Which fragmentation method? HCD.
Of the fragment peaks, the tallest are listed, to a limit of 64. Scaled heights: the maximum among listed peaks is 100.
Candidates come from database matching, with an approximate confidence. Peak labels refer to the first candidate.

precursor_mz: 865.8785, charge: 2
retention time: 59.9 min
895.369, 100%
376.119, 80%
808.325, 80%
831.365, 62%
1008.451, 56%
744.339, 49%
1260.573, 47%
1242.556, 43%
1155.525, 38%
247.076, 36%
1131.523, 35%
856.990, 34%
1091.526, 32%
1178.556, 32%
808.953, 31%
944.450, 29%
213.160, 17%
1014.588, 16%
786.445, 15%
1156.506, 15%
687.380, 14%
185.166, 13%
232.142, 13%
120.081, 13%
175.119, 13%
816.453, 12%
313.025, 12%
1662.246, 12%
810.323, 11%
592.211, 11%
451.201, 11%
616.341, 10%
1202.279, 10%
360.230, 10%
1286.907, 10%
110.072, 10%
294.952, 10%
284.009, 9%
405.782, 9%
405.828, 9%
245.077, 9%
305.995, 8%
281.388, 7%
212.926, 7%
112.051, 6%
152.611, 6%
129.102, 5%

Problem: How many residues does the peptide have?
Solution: A total of 14 residues.

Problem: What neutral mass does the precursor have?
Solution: The calculation (m/z − 1.00728) × 2 returns 1729.742 Da.

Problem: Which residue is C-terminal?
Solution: R (arginine).

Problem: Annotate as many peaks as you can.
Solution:
175.12 y1
451.20 y3
808.33 y6
895.37 y7
1008.45 y8
1155.53 y9
1242.56 y10
247.08 b2
376.12 b3
744.34 y6-CH4SO
831.37 y7-CH4SO
944.45 y8-CH4SO
1091.53 y9-CH4SO
1178.56 y10-CH4SO
245.08 internal DE
120.08 Imm-F

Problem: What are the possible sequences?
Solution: MDELSFLSPMEM[+15.9949]ER, 0.90; alternatively MDELSFLSPM[+15.9949]EMER, 0.10

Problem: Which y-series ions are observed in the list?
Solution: y1, y3, y6, y7, y8, y9 and y10.

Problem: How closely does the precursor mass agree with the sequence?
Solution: Compared with the calculated m/z (865.8753), the error amounts to +3.6 ppm.